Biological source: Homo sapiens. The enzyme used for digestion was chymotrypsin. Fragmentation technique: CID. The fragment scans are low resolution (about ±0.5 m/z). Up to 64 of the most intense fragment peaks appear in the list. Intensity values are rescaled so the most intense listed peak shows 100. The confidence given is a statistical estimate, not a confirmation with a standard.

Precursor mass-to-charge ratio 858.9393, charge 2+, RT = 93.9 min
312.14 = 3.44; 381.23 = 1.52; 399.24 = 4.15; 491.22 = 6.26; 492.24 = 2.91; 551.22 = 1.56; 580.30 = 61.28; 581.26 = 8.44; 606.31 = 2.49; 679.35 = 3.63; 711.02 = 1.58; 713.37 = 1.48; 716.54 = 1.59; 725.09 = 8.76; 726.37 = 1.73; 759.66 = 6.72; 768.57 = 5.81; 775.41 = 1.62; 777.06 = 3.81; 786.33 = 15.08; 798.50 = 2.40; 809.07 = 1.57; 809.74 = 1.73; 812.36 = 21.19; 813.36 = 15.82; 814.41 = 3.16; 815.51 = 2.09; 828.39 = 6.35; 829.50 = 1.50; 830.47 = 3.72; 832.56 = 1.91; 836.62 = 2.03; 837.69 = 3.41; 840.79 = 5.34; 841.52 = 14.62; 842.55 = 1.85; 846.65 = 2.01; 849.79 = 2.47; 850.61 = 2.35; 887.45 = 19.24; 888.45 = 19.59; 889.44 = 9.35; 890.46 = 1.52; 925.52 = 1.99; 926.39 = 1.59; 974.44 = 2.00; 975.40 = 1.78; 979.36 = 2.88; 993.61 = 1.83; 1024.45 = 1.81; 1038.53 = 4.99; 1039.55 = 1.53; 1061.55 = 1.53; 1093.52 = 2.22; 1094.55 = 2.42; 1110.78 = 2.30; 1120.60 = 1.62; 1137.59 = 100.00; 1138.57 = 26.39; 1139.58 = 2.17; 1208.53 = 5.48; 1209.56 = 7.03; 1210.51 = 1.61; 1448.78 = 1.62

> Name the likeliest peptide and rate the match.
- IKVENEDPLVPDVSY - 99%

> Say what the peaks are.
m/z 580.30: y5
m/z 581.26: y5 13C
m/z 679.35: y6
m/z 713.37: b6
m/z 725.09: b13++
m/z 828.39: b7
m/z 829.50: b7 13C
m/z 889.44: y8
m/z 890.46: y8 13C
m/z 1038.53: b9
m/z 1039.55: b9 13C
m/z 1137.59: b10
m/z 1138.57: b10 13C
m/z 1448.78: b13

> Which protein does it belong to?
Cadherin-13 (CDH13, P55290), residues 442 to 456.

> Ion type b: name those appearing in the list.
b6, b7, b9, b10 and b13.

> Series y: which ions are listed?
y5, y6 and y8.

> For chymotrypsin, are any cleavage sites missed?
1, namely after L9.